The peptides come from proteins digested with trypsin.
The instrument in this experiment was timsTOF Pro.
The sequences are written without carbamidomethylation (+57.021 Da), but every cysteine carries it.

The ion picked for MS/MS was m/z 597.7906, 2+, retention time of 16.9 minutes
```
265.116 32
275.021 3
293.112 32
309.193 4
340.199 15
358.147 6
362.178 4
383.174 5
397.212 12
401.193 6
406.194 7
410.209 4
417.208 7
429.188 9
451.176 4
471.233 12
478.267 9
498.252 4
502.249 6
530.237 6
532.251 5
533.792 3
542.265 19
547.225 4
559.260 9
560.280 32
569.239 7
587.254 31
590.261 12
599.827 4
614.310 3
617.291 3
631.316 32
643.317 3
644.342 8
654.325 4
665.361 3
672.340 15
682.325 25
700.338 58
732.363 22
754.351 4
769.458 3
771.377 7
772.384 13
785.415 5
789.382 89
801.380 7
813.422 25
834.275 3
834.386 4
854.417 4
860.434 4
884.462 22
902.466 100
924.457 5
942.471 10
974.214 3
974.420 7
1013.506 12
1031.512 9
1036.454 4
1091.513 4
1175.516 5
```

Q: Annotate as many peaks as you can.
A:
* 340.20 = y_3
* 397.21 = y_4
* 560.28 = y_5
* 631.32 = y_6
* 732.36 = y_7
* 789.38 = y_8
* 902.47 = y_9
* 1031.51 = y_10
* 293.11 = b_2
* 406.19 = b_3
* 771.38 = y_8-H2O
* 884.46 = y_9-H2O
* 1013.51 = y_10-H2O
* 617.29 = b_6-H2O
* 974.42 = b_9-H2O
* 265.12 = a_2
* 358.15 = internal YGH
* 429.19 = internal AYGH
* 471.23 = internal YGHI

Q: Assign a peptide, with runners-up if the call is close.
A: YELGTAYGHIA [0.99]